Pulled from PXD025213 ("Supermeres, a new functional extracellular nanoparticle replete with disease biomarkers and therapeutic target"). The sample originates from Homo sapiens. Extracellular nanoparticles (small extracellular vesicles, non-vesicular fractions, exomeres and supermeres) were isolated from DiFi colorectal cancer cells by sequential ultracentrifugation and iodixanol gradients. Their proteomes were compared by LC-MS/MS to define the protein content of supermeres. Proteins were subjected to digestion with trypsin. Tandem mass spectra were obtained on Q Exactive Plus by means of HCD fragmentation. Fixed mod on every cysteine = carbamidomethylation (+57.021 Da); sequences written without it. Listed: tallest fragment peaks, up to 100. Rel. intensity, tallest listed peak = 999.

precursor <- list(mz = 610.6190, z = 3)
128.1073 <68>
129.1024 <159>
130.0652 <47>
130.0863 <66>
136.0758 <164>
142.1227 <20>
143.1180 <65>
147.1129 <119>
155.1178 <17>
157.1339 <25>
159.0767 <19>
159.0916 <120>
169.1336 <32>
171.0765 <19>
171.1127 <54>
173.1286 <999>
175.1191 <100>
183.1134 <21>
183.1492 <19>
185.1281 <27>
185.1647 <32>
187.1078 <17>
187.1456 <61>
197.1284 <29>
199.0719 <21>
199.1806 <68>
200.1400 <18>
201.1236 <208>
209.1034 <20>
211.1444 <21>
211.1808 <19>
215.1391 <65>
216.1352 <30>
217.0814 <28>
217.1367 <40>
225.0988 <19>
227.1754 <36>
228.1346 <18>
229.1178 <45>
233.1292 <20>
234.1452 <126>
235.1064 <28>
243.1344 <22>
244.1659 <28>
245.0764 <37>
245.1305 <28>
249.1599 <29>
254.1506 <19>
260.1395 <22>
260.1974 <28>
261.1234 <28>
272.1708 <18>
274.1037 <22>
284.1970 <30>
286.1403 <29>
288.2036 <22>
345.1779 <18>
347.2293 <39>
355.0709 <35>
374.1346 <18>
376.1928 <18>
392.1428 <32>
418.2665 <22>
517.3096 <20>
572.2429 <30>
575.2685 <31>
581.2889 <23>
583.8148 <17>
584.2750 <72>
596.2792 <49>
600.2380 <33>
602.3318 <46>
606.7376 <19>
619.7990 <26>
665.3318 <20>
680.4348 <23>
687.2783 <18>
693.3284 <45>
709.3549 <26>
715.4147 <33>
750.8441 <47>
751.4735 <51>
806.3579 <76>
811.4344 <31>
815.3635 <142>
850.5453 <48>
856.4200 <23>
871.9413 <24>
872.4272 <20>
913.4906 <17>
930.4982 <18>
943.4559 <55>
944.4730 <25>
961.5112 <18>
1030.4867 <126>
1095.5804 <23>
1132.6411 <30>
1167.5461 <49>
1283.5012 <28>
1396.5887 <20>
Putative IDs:
1) SIEDFAHSSFQM[+31.9898]ALSK | 90%
Mods: dioxidation on M12 | Calculated monoisotopic mass: 1828.8302 Da | Matched intensity: 56% | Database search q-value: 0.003 | Protein: Isocitrate dehydrogenase [NADP] cytoplasmic (IDH1, O75874) | Location: 188-203 | Residues the ladder does not order: S1-I2, Q11-M12
Peak identities: 173.1286 [a2], 201.1236 [b2], 129.1024 [y1-H2O], 815.3635 [y14²⁺], 234.1452 [y2], 1030.4867 [y9], 147.1129 [y1], 806.3579 [y14-H2O²⁺], 584.2750 [y10²⁺], 130.0863 [y1-NH3], 215.1391 [int IE-CO], 943.4559 [y8], 1167.5461 [y10], 750.8441 [y13²⁺], 693.3284 [y12²⁺], 347.2293 [y3], 245.0764 [int ED], 392.1428 [int EDF], 575.2685 [y10-H2O²⁺], 216.1352 [y2-H2O], 235.1064 [int SF], 217.0814 [int ED-CO], 185.1281 [int AL], 709.3549 [y6], 619.7990 [y11²⁺], 157.1339 [int AL-CO], 856.4200 [y7], 243.1344 [int IE], 418.2665 [y4], 183.1134 [b2-H2O], 209.1034 [int AH], 225.0988 [int HS], 374.1346 [int EDF-H2O]